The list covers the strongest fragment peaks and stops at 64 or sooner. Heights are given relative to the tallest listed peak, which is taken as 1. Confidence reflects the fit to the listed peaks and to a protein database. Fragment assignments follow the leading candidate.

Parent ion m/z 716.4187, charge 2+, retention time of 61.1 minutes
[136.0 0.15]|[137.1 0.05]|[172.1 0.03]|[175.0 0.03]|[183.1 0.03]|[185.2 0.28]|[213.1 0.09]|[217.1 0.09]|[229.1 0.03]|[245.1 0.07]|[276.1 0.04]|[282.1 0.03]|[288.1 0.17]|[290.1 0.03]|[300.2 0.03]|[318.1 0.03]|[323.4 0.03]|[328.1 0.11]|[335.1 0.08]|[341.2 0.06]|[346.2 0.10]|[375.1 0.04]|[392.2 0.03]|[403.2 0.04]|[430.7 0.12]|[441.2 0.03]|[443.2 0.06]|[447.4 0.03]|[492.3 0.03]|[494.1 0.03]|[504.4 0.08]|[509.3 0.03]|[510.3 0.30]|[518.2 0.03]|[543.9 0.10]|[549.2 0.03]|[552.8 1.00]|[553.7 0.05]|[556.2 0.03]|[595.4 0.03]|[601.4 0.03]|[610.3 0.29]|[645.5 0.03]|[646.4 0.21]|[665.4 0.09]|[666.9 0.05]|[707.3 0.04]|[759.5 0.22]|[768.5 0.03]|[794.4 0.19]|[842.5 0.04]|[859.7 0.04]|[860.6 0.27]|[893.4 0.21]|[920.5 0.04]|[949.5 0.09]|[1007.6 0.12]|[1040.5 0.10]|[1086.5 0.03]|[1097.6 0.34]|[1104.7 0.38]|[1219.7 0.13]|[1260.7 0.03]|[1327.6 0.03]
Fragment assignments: 510.3 is y4 | 646.4 is y5 +K(+8.01) | 759.5 is y6 +I | 860.6 is y7 +T | 430.7 is y7++ | 1007.6 is y8 +F | 504.4 is y8++ | 1104.7 is y9 +P | 552.8 is y9++ | 1219.7 is y10 +D | 610.3 is y10++ | 666.9 is y11++ +L | 213.1 is b2 +VL | 328.1 is b3 +D | 282.1 is y2-H2O | 492.3 is y4-H2O | 842.5 is y7-H2O | 543.9 is y9-H2O++ | 768.5 is b7-H2O | 645.5 is a6 | 185.2 is y1 or a2
Top hit: VLDPFTIK(+8.01)PLDR(+10.01) [secure, 99%]
PTMs: a heavy SILAC label on K8 and a heavy SILAC label on R12 | Monoisotopic mass: 1430.8252 Da | Bonds covered: 8 of 11 | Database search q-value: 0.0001 | Source protein: Transketolase (TKT, P29401) | Taxon: Homo sapiens

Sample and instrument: Sample species: Homo sapiens. The study maps the human mitochondrial TOM complex interactome and identifies TRABD as a new interactor. In this dataset, HEK293 cells were treated with TRABD siRNA or non-targeting siRNA, SILAC labelled, and lysates were mixed to measure the effect of TRABD knockdown on the cellular proteome, in four biological replicates with a label switch. Conditions of this sample: strain: HEK293 Flp-In T-REx; material: whole cell lysate; medium: SILAC DMEM high glucose with 10% dialyzed FBS; time: 72 h after siRNA transfection; silac mix: TRABD siRNA versus non-targeting siRNA. The proteins had been digested by trypsin. These are HCD spectra acquired on Orbitrap Ascend. Fragment masses are of low resolution, good to about 0.5 m/z.